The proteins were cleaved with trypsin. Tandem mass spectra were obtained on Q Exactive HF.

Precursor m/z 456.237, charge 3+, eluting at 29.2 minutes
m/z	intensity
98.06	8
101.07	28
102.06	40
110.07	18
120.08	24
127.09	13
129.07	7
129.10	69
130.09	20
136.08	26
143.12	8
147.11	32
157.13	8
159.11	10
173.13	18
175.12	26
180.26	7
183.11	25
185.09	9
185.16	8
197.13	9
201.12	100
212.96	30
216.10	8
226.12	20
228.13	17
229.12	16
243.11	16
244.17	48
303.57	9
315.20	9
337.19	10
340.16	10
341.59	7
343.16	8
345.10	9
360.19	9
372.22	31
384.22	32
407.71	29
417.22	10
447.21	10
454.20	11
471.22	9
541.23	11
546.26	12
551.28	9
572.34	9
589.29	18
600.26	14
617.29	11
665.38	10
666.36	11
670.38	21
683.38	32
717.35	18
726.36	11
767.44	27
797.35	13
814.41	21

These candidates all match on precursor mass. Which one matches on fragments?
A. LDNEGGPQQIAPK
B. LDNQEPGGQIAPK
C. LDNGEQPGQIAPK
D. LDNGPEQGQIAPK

Candidate B. For the b and y ions, the match counts are 5 for A, 10 for B, 5 for C and 5 for D.

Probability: 99%
Assigned peaks: 147.11 -> y1, 244.17 -> y2, 315.20 -> y3, 670.38 -> y7, 767.44 -> y8, 384.22 -> y8^2, 229.12 -> b2, 343.16 -> b3, 471.22 -> b4, 600.26 -> b5, 129.10 -> y1-H2O, 130.09 -> y1-NH3, 454.20 -> b4-NH3, 201.12 -> a2, 243.11 -> GGQ internal, 340.16 -> PGGQ internal, 101.07 -> immonium Q, 102.06 -> immonium E